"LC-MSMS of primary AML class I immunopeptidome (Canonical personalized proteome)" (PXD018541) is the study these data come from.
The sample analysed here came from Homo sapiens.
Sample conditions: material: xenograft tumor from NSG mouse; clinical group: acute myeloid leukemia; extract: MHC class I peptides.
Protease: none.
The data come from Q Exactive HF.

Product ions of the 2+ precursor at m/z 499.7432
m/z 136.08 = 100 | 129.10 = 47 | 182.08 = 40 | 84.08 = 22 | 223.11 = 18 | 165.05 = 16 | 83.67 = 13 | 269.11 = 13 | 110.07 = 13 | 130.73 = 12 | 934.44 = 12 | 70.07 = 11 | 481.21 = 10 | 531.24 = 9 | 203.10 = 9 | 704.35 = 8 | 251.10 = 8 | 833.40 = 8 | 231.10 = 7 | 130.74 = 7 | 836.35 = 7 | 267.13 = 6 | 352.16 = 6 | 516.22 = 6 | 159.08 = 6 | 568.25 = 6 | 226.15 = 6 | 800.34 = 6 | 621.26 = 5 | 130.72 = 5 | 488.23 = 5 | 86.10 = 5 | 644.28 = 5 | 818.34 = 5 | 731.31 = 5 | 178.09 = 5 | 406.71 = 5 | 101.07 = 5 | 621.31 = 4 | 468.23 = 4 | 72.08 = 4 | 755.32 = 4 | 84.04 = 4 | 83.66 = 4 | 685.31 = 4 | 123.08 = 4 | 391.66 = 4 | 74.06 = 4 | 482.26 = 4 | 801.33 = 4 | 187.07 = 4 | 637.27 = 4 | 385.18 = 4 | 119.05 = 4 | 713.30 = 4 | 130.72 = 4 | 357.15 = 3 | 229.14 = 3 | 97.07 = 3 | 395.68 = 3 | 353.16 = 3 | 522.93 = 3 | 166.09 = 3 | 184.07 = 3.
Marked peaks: 166.09 y(1) +F | 267.13 y(2) +T | 482.26 y(4) +SK | 406.71 y(7)++ +KDS | 187.07 b(2) +GE | 833.40 b(8) | 159.08 a(2) | 74.06 imm T | 84.04 imm E-H2O | 84.08 imm K-NH3
Match: GEKDSSKTF [85%]
Mods: none; Monoisotopic mass: 997.4716 Da; Precursor mass error: +0.2 ppm; Explained intensity: 11%; Backbone bonds with an ion: 4 of 8; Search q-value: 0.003; Protein's organism: Homo sapiens; Neutral mass: 997.472 Da